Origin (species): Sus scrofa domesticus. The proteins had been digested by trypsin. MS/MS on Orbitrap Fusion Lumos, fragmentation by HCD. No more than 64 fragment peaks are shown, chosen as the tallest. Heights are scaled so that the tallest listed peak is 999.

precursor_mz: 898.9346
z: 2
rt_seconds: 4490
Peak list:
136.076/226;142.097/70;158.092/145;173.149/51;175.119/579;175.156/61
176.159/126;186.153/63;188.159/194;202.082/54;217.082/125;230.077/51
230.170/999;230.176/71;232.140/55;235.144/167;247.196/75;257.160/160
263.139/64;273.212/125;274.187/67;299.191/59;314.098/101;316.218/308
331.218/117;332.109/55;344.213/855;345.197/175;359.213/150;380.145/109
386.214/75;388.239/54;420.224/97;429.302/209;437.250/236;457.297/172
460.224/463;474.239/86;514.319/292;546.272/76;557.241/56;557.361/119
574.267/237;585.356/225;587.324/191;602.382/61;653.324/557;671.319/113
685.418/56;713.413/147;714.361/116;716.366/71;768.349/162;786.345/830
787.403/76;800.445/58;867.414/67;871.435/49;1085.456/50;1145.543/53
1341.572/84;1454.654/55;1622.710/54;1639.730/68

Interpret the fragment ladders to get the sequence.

Neutral mass 1795.855 Da (precursor m/z 898.9346, 2+).

Stepping through the y ions from the C-terminus, beginning from water plus a proton (19.018):
y1 175.119: +156.101 = R
y2 274.187: +99.068 = V
y3 437.250: +163.063 = Y
y5 653.324: +216.074 = a gap consistent with D + T, or E + S
y6 768.349: +115.025 = D
Gap between the last y ion and the whole peptide (MH+): 1028.51 = an unresolved gap

For the b series, read from the N-terminus and start from a proton (1.007):
b1 344.213: +343.206 = N with the terminal +229.16
b2 457.297: +113.084 = L/I
b3 514.319: +57.022 = G
b4 585.356: +71.037 = A
b5 713.413: +128.057 = Q
b6 800.445: +87.032 = S

b 800.445 plus y 768.349 differs from the neutral mass plus two protons by 229.08 = a gap consistent with D + N

Together the steps give [TMT6plex]-NLGAQS[229.08]D[216.074]YVR, with each open stretch written as its mass. Mass does not tell L from I, so L stands for either.

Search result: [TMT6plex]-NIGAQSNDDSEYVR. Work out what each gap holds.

229.08 = ND (calculated 229.070)
216.074 = SE (calculated 216.075)
Peptide mass: 1795.854 Da (calculated).

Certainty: 99%
Fragment matches: 230.170 is tag ion, 344.213 is b(1), 175.119 is y(1), 653.324 is y(5), 316.218 is a(1), 514.319 is b(3), 437.250 is y(3), 136.076 is immonium Y, 585.356 is b(4), 429.302 is a(2), 457.297 is b(2), 235.144 is internal YV-CO, 768.349 is y(6), 257.160 is y(2)-NH3, 713.413 is b(5), 158.092 is y(1)-NH3, 217.082 is internal SE, 557.361 is a(4), 380.145 is internal SEY, 314.098 is internal DSE-H2O, 420.224 is y(3)-NH3, 274.187 is y(2), 263.139 is internal YV, 800.445 is b(6), 685.418 is a(5), 332.109 is internal DSE, 202.082 is internal SN, 230.077 is internal ND